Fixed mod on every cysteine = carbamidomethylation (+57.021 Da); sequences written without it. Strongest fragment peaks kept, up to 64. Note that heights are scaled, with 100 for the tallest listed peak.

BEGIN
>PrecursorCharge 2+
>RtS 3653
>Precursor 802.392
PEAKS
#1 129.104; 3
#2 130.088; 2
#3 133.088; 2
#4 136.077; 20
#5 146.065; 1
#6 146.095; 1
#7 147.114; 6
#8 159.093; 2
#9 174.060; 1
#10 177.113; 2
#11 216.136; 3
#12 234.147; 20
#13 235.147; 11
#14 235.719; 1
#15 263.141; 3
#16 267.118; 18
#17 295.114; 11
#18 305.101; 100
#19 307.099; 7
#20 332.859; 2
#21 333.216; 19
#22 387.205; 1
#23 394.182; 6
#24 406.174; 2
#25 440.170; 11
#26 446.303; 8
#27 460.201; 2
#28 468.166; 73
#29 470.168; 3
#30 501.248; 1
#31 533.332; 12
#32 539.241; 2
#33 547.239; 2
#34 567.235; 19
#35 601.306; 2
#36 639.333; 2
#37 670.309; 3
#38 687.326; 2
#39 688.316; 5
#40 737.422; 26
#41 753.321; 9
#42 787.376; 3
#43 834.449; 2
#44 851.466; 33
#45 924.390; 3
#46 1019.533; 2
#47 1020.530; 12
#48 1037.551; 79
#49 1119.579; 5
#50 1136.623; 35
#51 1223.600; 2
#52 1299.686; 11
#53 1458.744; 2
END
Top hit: [+42.0106]-MMYVWNGFSIVSK
How sure: 99%
Modified residues: acetylation on the N-terminus
Chemical formula: C75H110N16O19S2
Calculated mass: 1602.7575 Da
Intensity explained: 92%
From protein: Tetratricopeptide repeat protein 39B (TTC39B, Q5VTQ0)
Residues: 540-552
Observed mass: 1602.769 Da
Order not fixed by the main ion series: none
Marked peaks:
- y1, 147.11
- y2, 234.15
- y3, 333.22
- y4, 446.30
- y5, 533.33
- y7, 737.42
- y8, 851.47
- y9, 1037.55
- y10, 1136.62
- y11, 1299.69
- b1, 174.06
- b2, 305.10
- b3, 468.17
- b4, 567.24
- b5, 753.32
- b7, 924.39
- y1-H2O, 129.10
- y1-NH3, 130.09
- y2-H2O, 216.14
- y8-NH3, 834.45
- y9-H2O, 1019.53
- y9-NH3, 1020.53
- a1, 146.07
- a3, 440.17
- a4, 539.24
- YV-CO internal, 235.15
- YV internal, 263.14
- MY-CO internal, 267.12
- MY internal, 295.11
- MYV internal, 394.18
- NGFS internal, 406.17
- Imm-Y, 136.08
- Imm-W, 159.09

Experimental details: The sample comes from Homo sapiens. Fragmented using HCD.